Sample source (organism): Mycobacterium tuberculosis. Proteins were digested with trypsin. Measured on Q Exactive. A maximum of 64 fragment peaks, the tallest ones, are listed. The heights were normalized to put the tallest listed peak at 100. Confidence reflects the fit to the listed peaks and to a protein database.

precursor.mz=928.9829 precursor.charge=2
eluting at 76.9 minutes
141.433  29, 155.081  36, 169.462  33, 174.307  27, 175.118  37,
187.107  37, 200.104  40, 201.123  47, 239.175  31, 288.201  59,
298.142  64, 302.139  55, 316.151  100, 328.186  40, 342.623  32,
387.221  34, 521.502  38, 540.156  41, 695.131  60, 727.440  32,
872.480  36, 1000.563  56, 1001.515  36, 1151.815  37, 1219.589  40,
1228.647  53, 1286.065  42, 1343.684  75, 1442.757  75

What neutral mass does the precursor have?
Computed: 1855.951 Da. Method: (m/z − 1.00728) × 2.

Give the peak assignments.
175.118 y(1) +R; 288.201 y(2) +I; 872.480 y(7); 1228.647 y(10) +DLQ; 1343.684 y(11) +D; 1442.757 y(12) +V; 201.123 b(2) +LS; 316.151 b(3) +D; 298.142 b(3)-H2O; 328.186 int. DVI

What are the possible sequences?
LSDVVDDLQDVIQEIR (0.99)

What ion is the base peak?
m/z 316.151 is b(3): the first 3 residues (LSD), charge 1+.

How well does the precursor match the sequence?
The theoretical value, m/z 928.9836, yields a relative error of -0.8 ppm.

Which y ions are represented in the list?
y1, y2, y7, y10, y11 and y12.

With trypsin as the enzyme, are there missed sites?
No.